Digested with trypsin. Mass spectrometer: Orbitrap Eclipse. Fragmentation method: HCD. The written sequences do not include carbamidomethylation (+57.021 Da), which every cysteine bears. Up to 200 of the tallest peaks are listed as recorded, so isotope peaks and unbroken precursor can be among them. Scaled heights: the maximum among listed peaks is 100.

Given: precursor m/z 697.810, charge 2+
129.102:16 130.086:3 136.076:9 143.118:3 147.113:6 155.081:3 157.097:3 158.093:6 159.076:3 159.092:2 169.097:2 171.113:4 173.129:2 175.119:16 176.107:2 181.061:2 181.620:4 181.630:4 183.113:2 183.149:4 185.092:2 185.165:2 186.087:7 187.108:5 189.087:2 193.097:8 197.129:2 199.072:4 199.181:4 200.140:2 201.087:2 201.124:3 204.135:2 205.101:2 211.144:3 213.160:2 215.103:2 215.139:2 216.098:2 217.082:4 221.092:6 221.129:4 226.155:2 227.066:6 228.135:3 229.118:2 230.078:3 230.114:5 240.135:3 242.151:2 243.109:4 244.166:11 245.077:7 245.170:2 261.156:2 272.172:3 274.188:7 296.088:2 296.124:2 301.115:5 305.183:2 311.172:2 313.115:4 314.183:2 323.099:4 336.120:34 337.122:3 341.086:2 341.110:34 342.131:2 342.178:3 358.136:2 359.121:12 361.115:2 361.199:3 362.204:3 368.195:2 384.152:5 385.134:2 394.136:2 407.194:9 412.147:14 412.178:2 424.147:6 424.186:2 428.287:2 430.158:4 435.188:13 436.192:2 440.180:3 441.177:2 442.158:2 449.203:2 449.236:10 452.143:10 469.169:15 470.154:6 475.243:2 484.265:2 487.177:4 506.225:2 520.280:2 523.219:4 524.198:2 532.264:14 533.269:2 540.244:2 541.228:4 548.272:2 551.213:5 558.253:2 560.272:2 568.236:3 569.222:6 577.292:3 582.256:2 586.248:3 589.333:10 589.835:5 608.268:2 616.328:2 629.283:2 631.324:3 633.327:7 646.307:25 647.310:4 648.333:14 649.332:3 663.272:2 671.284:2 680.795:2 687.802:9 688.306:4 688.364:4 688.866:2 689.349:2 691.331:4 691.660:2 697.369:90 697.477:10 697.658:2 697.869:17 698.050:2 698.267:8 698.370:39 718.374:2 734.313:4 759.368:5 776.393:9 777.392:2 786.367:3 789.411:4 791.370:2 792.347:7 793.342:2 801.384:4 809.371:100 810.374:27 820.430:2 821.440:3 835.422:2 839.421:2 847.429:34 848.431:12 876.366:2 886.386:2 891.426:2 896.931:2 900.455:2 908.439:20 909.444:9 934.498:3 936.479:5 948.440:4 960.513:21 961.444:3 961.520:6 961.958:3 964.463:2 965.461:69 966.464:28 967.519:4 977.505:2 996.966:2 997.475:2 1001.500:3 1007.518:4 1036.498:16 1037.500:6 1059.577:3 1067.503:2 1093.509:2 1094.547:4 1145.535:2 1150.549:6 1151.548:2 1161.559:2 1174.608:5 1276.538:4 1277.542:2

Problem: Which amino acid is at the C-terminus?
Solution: Arginine (R)

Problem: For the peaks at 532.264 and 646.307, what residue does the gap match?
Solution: Taking the difference yields 114.043, in agreement with asparagine (N), residue mass 114.043.

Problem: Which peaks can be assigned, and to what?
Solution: y1 +R = 175.119, y2 +W = 361.199, y3 +N = 475.243, y4 +G = 532.264, y5 +N = 646.307, y6 +Y = 809.371, y7 +V = 908.439, y8 +G = 965.461, y9 +A = 1036.498, y10 +N = 1150.549, b2 +ED = 245.077, b3 +N = 359.121, b4 +A = 430.158, b5 +G = 487.177, b6 +V = 586.248, y1-NH3 = 158.093, y5-NH3 = 629.283, y6-NH3 = 792.347, y8-NH3 = 948.440, b2-H2O = 227.066, b3-H2O = 341.110, b4-H2O = 412.147, b5-H2O = 469.169, b5-NH3 = 470.154, b6-H2O = 568.236, b6-NH3 = 569.222, a2 = 217.082, a6 = 558.253, int GV-CO = 129.102, int GV = 157.097, int NA = 186.087, int AGV = 228.135, int DN = 230.078, int NAG = 243.109, int DNA = 301.115, int NAGV = 342.178, int DNAG = 358.136, immonium Y = 136.076, immonium W = 159.092, y4 13C = 533.269, y5 13C = 647.310, y6 13C = 810.374, y7 13C = 909.444, y8 13C = 966.464, y9 13C = 1037.500, y10 13C = 1151.548

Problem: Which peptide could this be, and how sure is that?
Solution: {"EDNAGVYNGNWR": "very high"}
Probable second peptide in the scan: GYDVIAQAQSGTGK [z=2] - y1 = 147.113, y2 = 204.135, b2 = 221.092, y3 = 305.183, b3 = 336.120, y4 = 362.204, b4 = 435.188, y5 = 449.236, b5 = 548.272, y6 = 577.292, y7 = 648.333, y8 = 776.393, y9 = 847.429, y10 = 960.513, y11 = 1059.577, y12 = 1174.608